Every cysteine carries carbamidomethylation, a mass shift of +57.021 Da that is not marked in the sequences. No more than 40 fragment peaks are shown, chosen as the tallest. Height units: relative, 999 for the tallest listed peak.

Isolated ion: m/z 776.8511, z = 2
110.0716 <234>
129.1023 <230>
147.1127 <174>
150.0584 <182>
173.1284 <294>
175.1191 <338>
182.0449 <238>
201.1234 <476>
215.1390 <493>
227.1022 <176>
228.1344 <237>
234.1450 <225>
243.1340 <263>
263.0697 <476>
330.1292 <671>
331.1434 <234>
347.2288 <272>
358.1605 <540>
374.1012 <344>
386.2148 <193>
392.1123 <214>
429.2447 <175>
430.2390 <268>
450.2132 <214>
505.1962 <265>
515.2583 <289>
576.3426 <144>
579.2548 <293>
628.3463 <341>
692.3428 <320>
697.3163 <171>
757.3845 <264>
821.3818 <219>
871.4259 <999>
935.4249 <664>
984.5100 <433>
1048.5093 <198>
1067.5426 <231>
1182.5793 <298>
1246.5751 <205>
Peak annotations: 175.1191 y1 +R | 450.2132 y3 +QM[Oxidation] | 579.2548 y4 +E | 692.3428 y5 +L | 821.3818 y6 +E | 935.4249 y7 +N | 1048.5093 y8 +I | 243.1340 b2 +IE | 358.1605 b3 +D | 505.1962 b4 +M[Oxidation] | 386.2148 y3-CH4SO | 515.2583 y4-CH4SO | 757.3845 y6-CH4SO | 871.4259 y7-CH4SO | 984.5100 y8-CH4SO | 1246.5751 y10-CH4SO | 215.1390 a2 | 374.1012 int. EDM[Oxidation]-H2O | 392.1123 int. EDM[Oxidation]
Ranked matches:
1. IEDM[Oxidation]INELEQM[Oxidation]R - 0.99
PTMs: oxidation on M4 and oxidation on M11
Error: -2.1 ppm
Observed mass: 1551.688 Da

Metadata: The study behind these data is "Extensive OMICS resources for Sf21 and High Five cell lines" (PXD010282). The study's record names Spodoptera frugiperda and Trichoplusia ni. The sample: strain: Sf21; material: cells; extract: tryptic peptides, high pH reversed-phase prefractionated; method: MaxQuant Andromeda peak list, HCD FTMS. The sample was digested using trypsin. The software merged each recognised isotope cluster into one peak at charge 1.